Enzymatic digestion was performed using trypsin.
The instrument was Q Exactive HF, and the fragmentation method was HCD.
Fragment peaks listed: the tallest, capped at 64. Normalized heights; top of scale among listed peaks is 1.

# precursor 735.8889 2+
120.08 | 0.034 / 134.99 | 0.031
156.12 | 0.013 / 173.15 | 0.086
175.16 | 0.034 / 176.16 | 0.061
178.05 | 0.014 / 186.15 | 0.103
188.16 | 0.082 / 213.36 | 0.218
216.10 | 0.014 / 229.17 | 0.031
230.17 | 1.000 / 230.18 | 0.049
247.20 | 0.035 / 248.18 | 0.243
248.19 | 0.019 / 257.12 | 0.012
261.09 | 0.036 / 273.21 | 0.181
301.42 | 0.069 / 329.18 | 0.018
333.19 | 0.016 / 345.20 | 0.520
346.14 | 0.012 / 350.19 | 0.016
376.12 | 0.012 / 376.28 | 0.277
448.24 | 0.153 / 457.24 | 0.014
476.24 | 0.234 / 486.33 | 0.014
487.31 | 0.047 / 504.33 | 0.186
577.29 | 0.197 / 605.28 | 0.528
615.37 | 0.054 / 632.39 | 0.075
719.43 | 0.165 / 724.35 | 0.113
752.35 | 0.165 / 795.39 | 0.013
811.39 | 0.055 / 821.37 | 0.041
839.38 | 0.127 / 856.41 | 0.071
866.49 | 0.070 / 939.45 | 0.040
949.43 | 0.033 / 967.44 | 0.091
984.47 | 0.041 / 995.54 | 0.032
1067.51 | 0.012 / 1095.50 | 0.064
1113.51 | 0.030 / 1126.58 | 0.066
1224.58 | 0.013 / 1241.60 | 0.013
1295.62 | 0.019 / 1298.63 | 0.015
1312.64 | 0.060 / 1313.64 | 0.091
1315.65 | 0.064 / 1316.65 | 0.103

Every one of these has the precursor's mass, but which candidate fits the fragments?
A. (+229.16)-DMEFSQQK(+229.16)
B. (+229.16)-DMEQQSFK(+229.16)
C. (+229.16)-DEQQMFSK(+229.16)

(A)
b and y ions matched to peaks: 14 for A, 8 for B and 4 for C.

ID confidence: 99%
Peak labels:
* 120.08 = imm(F)
* 216.10 = internal SQ
* 230.17 = tag ion
* 257.12 = internal QQ
* 261.09 = internal ME
* 345.20 = b1
* 376.28 = y1
* 448.24 = a2
* 476.24 = b2
* 486.33 = y2-H2O
* 487.31 = y2-NH3
* 504.33 = y2
* 577.29 = a3
* 605.28 = b3
* 615.37 = y3-NH3
* 632.39 = y3
* 719.43 = y4
* 724.35 = a4
* 752.35 = b4
* 811.39 = a5
* 821.37 = b5-H2O
* 839.38 = b5
* 866.49 = y5
* 939.45 = a6
* 949.43 = b6-H2O
* 967.44 = b6
* 995.54 = y6
* 1067.51 = a7
* 1095.50 = b7
* 1126.58 = y7